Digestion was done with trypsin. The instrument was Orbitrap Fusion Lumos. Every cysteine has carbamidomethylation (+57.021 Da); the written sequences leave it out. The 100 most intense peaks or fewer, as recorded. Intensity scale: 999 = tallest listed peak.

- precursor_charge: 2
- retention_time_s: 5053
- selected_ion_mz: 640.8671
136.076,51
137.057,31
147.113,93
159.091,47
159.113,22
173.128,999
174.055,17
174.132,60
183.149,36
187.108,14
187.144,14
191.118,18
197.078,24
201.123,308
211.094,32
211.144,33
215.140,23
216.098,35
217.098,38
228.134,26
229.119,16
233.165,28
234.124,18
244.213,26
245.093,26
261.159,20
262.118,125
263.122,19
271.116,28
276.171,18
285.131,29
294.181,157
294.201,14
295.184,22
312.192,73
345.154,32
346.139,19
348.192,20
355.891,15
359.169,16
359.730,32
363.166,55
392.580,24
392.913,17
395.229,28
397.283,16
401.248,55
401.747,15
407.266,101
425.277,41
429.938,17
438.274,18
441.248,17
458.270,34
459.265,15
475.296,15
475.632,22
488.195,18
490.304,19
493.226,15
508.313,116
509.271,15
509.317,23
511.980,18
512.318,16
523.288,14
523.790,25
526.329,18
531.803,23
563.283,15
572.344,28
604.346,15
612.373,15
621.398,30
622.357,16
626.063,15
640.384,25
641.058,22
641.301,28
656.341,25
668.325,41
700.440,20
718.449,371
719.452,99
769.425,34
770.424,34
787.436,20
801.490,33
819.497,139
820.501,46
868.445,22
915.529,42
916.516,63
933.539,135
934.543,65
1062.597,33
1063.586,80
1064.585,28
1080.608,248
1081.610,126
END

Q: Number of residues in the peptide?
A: It has 11 residues.

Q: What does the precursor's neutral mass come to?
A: 1279.720 Da, which is the difference m/z − 1.00728 multiplied by 2.

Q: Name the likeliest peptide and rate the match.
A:
* SIFNTPLTLFK, confident

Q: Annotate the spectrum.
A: 147.113 y1 | 173.128 a2 | 174.132 a2+i | 183.149 int PL-CO | 187.144 int LT-CO | 201.123 b2 | 211.144 int PL | 215.140 int LT | 216.098 int NT | 233.165 int IF-CO | 234.124 int FN-CO | 261.159 int IF | 262.118 int FN | 263.122 int FN+i | 276.171 y2-H2O | 294.181 y2 | 295.184 y2+i | 312.192 int TPL | 345.154 int FNT-H2O | 348.192 b3 | 359.730 y6²⁺ | 363.166 int FNT | 401.248 y7-H2O²⁺ | 401.747 y7-H2O²⁺+i | 407.266 y3 | 425.277 int PLTL | 458.270 y8-H2O²⁺ | 490.304 y4-H2O | 508.313 y4 | 509.317 y4+i | 531.803 y9-H2O²⁺ | 563.283 b5 | 572.344 int PLTLF | 621.398 y5 | 700.440 y6-H2O | 718.449 y6 | 719.452 y6+i | 801.490 y7-H2O | 819.497 y7 | 820.501 y7+i | 915.529 y8-H2O | 916.516 y8-NH3 | 933.539 y8 | 934.543 y8+i | 1062.597 y9-H2O | 1063.586 y9-NH3 | 1064.585 y9-NH3+i | 1080.608 y9 | 1081.610 y9+i

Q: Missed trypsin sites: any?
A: It has none.